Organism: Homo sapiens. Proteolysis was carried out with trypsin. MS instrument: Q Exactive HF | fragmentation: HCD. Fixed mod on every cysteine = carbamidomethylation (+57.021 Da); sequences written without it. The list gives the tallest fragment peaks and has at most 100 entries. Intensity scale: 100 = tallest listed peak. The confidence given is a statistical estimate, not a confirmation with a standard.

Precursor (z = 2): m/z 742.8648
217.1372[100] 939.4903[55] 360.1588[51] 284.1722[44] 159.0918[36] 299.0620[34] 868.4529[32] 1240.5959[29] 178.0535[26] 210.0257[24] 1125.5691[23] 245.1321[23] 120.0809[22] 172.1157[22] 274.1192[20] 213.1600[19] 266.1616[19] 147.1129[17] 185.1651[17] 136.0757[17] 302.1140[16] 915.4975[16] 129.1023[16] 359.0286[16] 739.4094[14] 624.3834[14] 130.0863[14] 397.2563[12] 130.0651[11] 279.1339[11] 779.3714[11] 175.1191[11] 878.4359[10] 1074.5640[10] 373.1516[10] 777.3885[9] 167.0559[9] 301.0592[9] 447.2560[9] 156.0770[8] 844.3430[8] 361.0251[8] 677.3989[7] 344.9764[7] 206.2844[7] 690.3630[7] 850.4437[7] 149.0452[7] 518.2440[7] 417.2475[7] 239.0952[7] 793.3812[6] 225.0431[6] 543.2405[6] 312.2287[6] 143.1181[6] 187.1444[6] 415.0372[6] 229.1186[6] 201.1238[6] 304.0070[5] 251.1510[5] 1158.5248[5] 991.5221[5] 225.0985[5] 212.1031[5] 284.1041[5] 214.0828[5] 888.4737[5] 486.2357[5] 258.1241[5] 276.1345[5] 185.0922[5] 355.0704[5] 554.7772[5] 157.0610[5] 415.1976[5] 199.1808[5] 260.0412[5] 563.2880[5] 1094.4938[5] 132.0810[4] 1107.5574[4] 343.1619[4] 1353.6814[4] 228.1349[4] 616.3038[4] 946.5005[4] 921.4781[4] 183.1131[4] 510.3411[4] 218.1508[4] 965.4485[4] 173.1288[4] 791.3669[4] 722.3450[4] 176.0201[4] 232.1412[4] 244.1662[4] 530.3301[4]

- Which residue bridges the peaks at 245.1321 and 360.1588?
  Observed difference: 115.0267. Matching residue: aspartate (D). Residue mass: 115.0269.

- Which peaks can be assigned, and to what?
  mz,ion
147.1129,y1 +K
284.1722,y2 +H
397.2563,y3 +I
510.3411,y4 +L
624.3834,y5 +N
739.4094,y6 +D
868.4529,y7 +E
939.4903,y8 +A
1125.5691,y9 +W
563.2880,y9(2+)
1240.5959,y10 +D
1353.6814,y11 +L
245.1321,b2 +ML
360.1588,b3 +D
129.1023,y1-H2O
130.0863,y1-NH3
266.1616,y2-H2O
850.4437,y7-H2O
921.4781,y8-H2O
1107.5574,y9-H2O
554.7772,y9-NH3(2+)
217.1372,a2
201.1238,internal LD-CO
228.1349,internal NL
229.1186,internal LD
251.1510,internal IH
258.1241,internal WA
274.1192,internal DW-CO
302.1140,internal DW
343.1619,internal DNL
373.1516,internal DWA
415.1976,internal LDW
486.2357,internal LDWA
159.0918,immonium W

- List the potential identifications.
  - MLDWAEDNLIHK [firm]

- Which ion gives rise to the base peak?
  m/z 217.1372 is a2: the first 2 residues (ML), charge 1+, minus CO.

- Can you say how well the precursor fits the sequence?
  By calculation the m/z is 742.8638, which means an error of +1.4 ppm.